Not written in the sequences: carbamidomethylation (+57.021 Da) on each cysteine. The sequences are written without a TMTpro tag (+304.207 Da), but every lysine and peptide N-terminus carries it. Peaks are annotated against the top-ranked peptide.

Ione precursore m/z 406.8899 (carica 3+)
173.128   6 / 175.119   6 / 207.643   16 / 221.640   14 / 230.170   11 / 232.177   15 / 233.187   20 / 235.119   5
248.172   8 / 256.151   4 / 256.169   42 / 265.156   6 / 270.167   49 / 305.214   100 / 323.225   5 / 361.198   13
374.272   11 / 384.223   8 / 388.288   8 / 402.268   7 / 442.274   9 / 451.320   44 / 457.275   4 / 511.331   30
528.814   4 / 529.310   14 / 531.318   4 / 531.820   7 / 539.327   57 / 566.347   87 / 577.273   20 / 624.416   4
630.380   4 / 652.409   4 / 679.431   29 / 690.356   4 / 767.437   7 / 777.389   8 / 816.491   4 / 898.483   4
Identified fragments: 175.12 -> y1 +R, 361.20 -> y2 +W, 577.27 -> y4 +SE, 690.36 -> y5 +I, 777.39 -> y6 +S, 442.27 -> b1 +H, 221.64 -> b1++, 529.31 -> b2 +S, 265.16 -> b2++, 256.15 -> b2-H2O++, 305.21 -> whole tag
Call: HSISEWR
Match probability: 90%
Alternative assignments: nothing close
Modifications: only the fixed ones; Molecular formula: C48[13C]7H84N14[15N]2O15; Calculated monoisotopic mass: 1217.6478 Da; Precursor error: +0.1 ppm; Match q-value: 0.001; From protein: Membrane-associated phosphatidylinositol transfer protein 2 (Pitpnm2, Q6ZPQ6); Order taken from the database: S4-E5

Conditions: Sample species: Mus musculus. The proteins had been digested by trypsin. Fragmentation by HCD.